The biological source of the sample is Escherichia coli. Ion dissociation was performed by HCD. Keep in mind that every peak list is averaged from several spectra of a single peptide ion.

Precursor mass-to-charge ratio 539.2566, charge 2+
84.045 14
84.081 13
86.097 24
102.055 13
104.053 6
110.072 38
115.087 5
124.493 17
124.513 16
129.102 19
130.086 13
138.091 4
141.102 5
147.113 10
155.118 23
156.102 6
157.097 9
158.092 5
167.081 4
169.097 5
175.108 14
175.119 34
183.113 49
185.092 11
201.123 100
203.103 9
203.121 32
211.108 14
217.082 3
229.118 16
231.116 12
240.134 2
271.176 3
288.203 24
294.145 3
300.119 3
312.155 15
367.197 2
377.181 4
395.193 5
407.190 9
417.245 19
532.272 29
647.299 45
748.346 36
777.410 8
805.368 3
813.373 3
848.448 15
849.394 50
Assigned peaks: y1 at 175.119 | y2 at 288.203 | y3 at 417.245 | y4 at 532.272 | y5 at 647.299 | y6 at 748.346 | y7 at 849.394 | b2 at 229.118 | y1-17 at 158.092 | y2-17 at 271.176 | b2-18 at 211.108 | b3-18 at 312.155 | a1 at 102.055 | a2 at 201.123 | int TT-28 at 175.108 | int TT-18 at 185.092 | int TT at 203.103 | int TD at 217.082 | immonium E-18 at 84.045 | immonium L/I at 86.097
Interpretation: EVTTDDELR (prob. 0.99)
PTMs: none; Organism: Escherichia coli; Residues whose order the peaks leave open: E1-V2